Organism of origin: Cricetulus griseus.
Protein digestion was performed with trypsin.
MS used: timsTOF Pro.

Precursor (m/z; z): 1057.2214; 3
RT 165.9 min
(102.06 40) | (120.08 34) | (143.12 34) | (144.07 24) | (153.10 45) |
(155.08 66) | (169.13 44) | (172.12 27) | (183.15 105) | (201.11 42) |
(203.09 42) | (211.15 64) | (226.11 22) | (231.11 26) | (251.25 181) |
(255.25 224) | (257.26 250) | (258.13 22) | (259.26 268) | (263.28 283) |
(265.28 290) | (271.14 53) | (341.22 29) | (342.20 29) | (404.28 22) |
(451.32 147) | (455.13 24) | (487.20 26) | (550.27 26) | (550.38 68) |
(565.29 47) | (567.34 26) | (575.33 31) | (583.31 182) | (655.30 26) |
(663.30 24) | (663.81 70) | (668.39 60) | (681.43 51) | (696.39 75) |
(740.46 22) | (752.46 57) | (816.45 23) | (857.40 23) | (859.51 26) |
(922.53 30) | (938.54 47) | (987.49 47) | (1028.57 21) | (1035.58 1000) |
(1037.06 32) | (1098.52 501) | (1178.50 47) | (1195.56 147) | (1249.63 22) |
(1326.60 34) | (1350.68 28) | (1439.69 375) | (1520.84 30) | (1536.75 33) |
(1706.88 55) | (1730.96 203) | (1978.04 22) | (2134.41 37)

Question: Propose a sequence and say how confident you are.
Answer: [+304.2071]-VYC[+57.0215]ENQPMLPIGLSDIPGEAMVK[+304.2071] (98%)

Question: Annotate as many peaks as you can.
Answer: {"102.06": "immonium E", "155.08": "internal-PG", "183.15": "internal-LP-CO", "203.09": "internal-AM", "211.15": "internal-LP", "231.11": "internal-MV", "341.22": "y3^2+", "404.28": "b1", "451.32": "y1", "550.38": "y2", "567.34": "b2", "583.31": "internal-PIGLSD", "681.43": "y3", "752.46": "y4", "922.53": "y15^2+", "938.54": "y6", "1035.58": "y7", "1098.52": "b6", "1195.56": "b7", "1326.60": "b8", "1439.69": "b9", "1520.84": "y12", "1536.75": "b10", "1706.88": "b12", "1730.96": "y14"}